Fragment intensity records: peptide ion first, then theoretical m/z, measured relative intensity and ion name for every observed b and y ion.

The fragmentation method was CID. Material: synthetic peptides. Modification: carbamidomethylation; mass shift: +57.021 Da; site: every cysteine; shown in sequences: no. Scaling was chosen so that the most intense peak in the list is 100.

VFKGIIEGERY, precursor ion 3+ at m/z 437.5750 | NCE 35
mass=182.0812 | relInt=10 | label=y1
mass=188.1232 | relInt=1 | label=b3^2
mass=234.1161 | relInt=1 | label=y3^2
mass=247.1441 | relInt=9 | label=b2
mass=262.6268 | relInt=7 | label=y4^2
mass=273.1759 | relInt=1 | label=b5^2
mass=327.1481 | relInt=8 | label=y5^2
mass=329.7180 | relInt=21 | label=b6^2
mass=338.1823 | relInt=9 | label=y2
mass=375.2391 | relInt=4 | label=b3
mass=383.6901 | relInt=16 | label=y6^2
mass=394.2393 | relInt=30 | label=b7^2
mass=422.7500 | relInt=4 | label=b8^2
mass=432.2605 | relInt=1 | label=b4
mass=440.2322 | relInt=1 | label=y7^2
mass=467.2249 | relInt=9 | label=y3
mass=468.7429 | relInt=3 | label=y8^2
mass=487.2713 | relInt=1 | label=b9^2
mass=524.2463 | relInt=100 | label=y4
mass=532.7904 | relInt=86 | label=y9^2
mass=545.3446 | relInt=28 | label=b5
mass=565.3218 | relInt=6 | label=b10^2
mass=606.3246 | relInt=63 | label=y10^2
mass=653.2889 | relInt=55 | label=y5
mass=658.4286 | relInt=28 | label=b6
mass=766.3730 | relInt=1 | label=y6
mass=787.4713 | relInt=3 | label=b7
mass=844.4927 | relInt=1 | label=b8
mass=879.4570 | relInt=1 | label=y7
mass=936.4785 | relInt=1 | label=y8
mass=1129.6365 | relInt=1 | label=b10
mass=1211.6418 | relInt=1 | label=y10

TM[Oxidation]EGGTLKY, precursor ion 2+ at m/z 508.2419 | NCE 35
mass=182.0812 | relInt=23 | label=y1
mass=249.0903 | relInt=27 | label=b2
mass=291.1683 | relInt=1 | label=y5^2
mass=310.1761 | relInt=30 | label=y2
mass=319.6790 | relInt=1 | label=y6^2
mass=378.1329 | relInt=15 | label=b3
mass=384.2003 | relInt=1 | label=y7^2
mass=417.7049 | relInt=24 | label=b8^2
mass=423.2602 | relInt=8 | label=y3
mass=435.1544 | relInt=4 | label=b4
mass=457.7180 | relInt=10 | label=y8^2
mass=492.1759 | relInt=4 | label=b5
mass=524.3079 | relInt=4 | label=y4
mass=581.3293 | relInt=8 | label=y5
mass=593.2236 | relInt=6 | label=b6
mass=638.3508 | relInt=39 | label=y6
mass=706.3076 | relInt=44 | label=b7
mass=767.3934 | relInt=100 | label=y7
mass=834.4026 | relInt=40 | label=b8
mass=914.4288 | relInt=4 | label=y8

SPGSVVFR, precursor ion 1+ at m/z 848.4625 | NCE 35
mass=242.1135 | relInt=3 | label=b3
mass=322.1874 | relInt=7 | label=y2
mass=329.1456 | relInt=3 | label=b4
mass=421.2558 | relInt=9 | label=y3
mass=428.2140 | relInt=18 | label=b5
mass=520.3242 | relInt=10 | label=y4
mass=527.2824 | relInt=17 | label=b6
mass=607.3562 | relInt=13 | label=y5
mass=664.3777 | relInt=100 | label=y6
mass=674.3508 | relInt=16 | label=b7
mass=761.4304 | relInt=9 | label=y7

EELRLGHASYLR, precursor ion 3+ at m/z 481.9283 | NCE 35
mass=175.1190 | relInt=4 | label=y1
mass=226.1368 | relInt=1 | label=y3^2
mass=259.0925 | relInt=2 | label=b2
mass=264.6425 | relInt=1 | label=b4^2
mass=269.6528 | relInt=1 | label=y4^2
mass=288.2030 | relInt=3 | label=y2
mass=305.1714 | relInt=2 | label=y5^2
mass=321.1845 | relInt=1 | label=b5^2
mass=349.6952 | relInt=1 | label=b6^2
mass=373.7008 | relInt=25 | label=y6^2
mass=402.2116 | relInt=6 | label=y7^2
mass=418.2247 | relInt=38 | label=b7^2
mass=451.2664 | relInt=16 | label=y3
mass=453.7432 | relInt=15 | label=b8^2
mass=458.7536 | relInt=11 | label=y8^2
mass=497.2592 | relInt=4 | label=b9^2
mass=528.2776 | relInt=4 | label=b4
mass=536.8041 | relInt=9 | label=y9^2
mass=538.2984 | relInt=80 | label=y4
mass=578.7909 | relInt=1 | label=b10^2
mass=593.3462 | relInt=22 | label=y10^2
mass=609.3355 | relInt=100 | label=y5
mass=635.3329 | relInt=4 | label=b11^2
mass=641.3617 | relInt=1 | label=b5
mass=657.8675 | relInt=6 | label=y11^2
mass=698.3832 | relInt=5 | label=b6
mass=746.3944 | relInt=4 | label=y6
mass=803.4158 | relInt=1 | label=y7
mass=835.4421 | relInt=2 | label=b7
mass=906.4792 | relInt=1 | label=b8
mass=916.4999 | relInt=1 | label=y8
mass=1156.5746 | relInt=1 | label=b10

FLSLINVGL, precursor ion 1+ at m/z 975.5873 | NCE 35
mass=288.1918 | relInt=1 | label=y3
mass=348.1918 | relInt=1 | label=b3
mass=402.2347 | relInt=2 | label=y4
mass=461.2758 | relInt=4 | label=b4
mass=515.3188 | relInt=4 | label=y5
mass=574.3599 | relInt=11 | label=b5
mass=628.4028 | relInt=3 | label=y6
mass=688.4028 | relInt=10 | label=b6
mass=715.4349 | relInt=5 | label=y7
mass=787.4713 | relInt=100 | label=b7
mass=828.5189 | relInt=2 | label=y8
mass=844.4927 | relInt=22 | label=b8

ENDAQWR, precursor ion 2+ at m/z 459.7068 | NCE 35
mass=175.1190 | relInt=44 | label=y1
mass=244.0928 | relInt=10 | label=b2
mass=280.6506 | relInt=1 | label=y4^2
mass=338.1641 | relInt=9 | label=y5^2
mass=359.1198 | relInt=5 | label=b3
mass=361.1983 | relInt=100 | label=y2
mass=395.1855 | relInt=24 | label=y6^2
mass=430.1569 | relInt=16 | label=b4
mass=489.2568 | relInt=56 | label=y3
mass=558.2155 | relInt=24 | label=b5
mass=560.2939 | relInt=15 | label=y4
mass=675.3209 | relInt=28 | label=y5
mass=744.2947 | relInt=8 | label=b6
mass=789.3638 | relInt=12 | label=y6

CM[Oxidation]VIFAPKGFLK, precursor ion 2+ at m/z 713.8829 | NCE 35
mass=260.1969 | relInt=2 | label=y2
mass=308.0733 | relInt=19 | label=b2
mass=345.2209 | relInt=1 | label=y6^2
mass=407.1418 | relInt=31 | label=b3
mass=407.2653 | relInt=31 | label=y3
mass=454.2737 | relInt=1 | label=y8^2
mass=464.2867 | relInt=6 | label=y4
mass=482.2432 | relInt=1 | label=b8^2
mass=510.7539 | relInt=3 | label=b9^2
mass=510.8157 | relInt=3 | label=y9^2
mass=520.2258 | relInt=17 | label=b4
mass=560.3499 | relInt=4 | label=y10^2
mass=584.2881 | relInt=2 | label=b10^2
mass=592.3817 | relInt=2 | label=y5
mass=633.8676 | relInt=3 | label=y11^2
mass=640.8301 | relInt=5 | label=b11^2
mass=667.2942 | relInt=9 | label=b5
mass=689.4344 | relInt=50 | label=y6
mass=738.3314 | relInt=10 | label=b6
mass=760.4716 | relInt=39 | label=y7
mass=835.3841 | relInt=1 | label=b7
mass=907.5400 | relInt=100 | label=y8
mass=963.4791 | relInt=1 | label=b8
mass=1020.5005 | relInt=57 | label=b9
mass=1020.6241 | relInt=57 | label=y9
mass=1119.6925 | relInt=36 | label=y10
mass=1167.5690 | relInt=5 | label=b10
mass=1266.7279 | relInt=1 | label=y11
mass=1280.6530 | relInt=6 | label=b11

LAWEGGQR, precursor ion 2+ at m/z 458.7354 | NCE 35
mass=175.1190 | relInt=2 | label=y1
mass=185.1284 | relInt=12 | label=b2
mass=209.1139 | relInt=1 | label=y4^2
mass=303.1775 | relInt=1 | label=y2
mass=360.1990 | relInt=6 | label=y3
mass=366.6748 | relInt=100 | label=y6^2
mass=371.2078 | relInt=11 | label=b3
mass=402.1934 | relInt=4 | label=y7^2
mass=417.2205 | relInt=47 | label=y4
mass=500.2504 | relInt=20 | label=b4
mass=546.2631 | relInt=26 | label=y5
mass=557.2719 | relInt=3 | label=b5
mass=614.2933 | relInt=1 | label=b6
mass=732.3423 | relInt=47 | label=y6
mass=742.3519 | relInt=2 | label=b7
mass=803.3795 | relInt=6 | label=y7

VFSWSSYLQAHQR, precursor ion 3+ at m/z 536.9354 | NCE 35
mass=175.1190 | relInt=1 | label=y1
mass=247.1441 | relInt=9 | label=b2
mass=256.1404 | relInt=1 | label=y4^2
mass=303.1775 | relInt=1 | label=y2
mass=320.1697 | relInt=1 | label=y5^2
mass=334.1761 | relInt=1 | label=b3
mass=376.7117 | relInt=1 | label=y6^2
mass=440.2365 | relInt=1 | label=y3
mass=458.2434 | relInt=1 | label=y7^2
mass=501.7594 | relInt=2 | label=y8^2
mass=511.2736 | relInt=2 | label=y4
mass=520.2554 | relInt=1 | label=b4
mass=545.2755 | relInt=5 | label=y9^2
mass=607.2875 | relInt=1 | label=b5
mass=638.3151 | relInt=10 | label=y10^2
mass=653.8144 | relInt=1 | label=b11^2
mass=681.8311 | relInt=100 | label=y11^2
mass=694.3195 | relInt=1 | label=b6
mass=717.8437 | relInt=1 | label=b12^2
mass=752.4162 | relInt=1 | label=y6
mass=755.3653 | relInt=10 | label=y12^2
mass=857.3828 | relInt=1 | label=b7
mass=915.4796 | relInt=1 | label=y7
mass=970.4669 | relInt=1 | label=b8
mass=1002.5115 | relInt=1 | label=y8
mass=1089.5436 | relInt=1 | label=y9

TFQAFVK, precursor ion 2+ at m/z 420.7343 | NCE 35
mass=147.1128 | relInt=3 | label=y1
mass=246.1812 | relInt=2 | label=y2
mass=249.1234 | relInt=30 | label=b2
mass=296.6763 | relInt=1 | label=y5^2
mass=370.2105 | relInt=4 | label=y6^2
mass=377.1819 | relInt=3 | label=b3
mass=393.2496 | relInt=3 | label=y3
mass=448.2191 | relInt=2 | label=b4
mass=464.2867 | relInt=14 | label=y4
mass=592.3453 | relInt=100 | label=y5
mass=595.2875 | relInt=1 | label=b5
mass=694.3559 | relInt=4 | label=b6
mass=739.4138 | relInt=3 | label=y6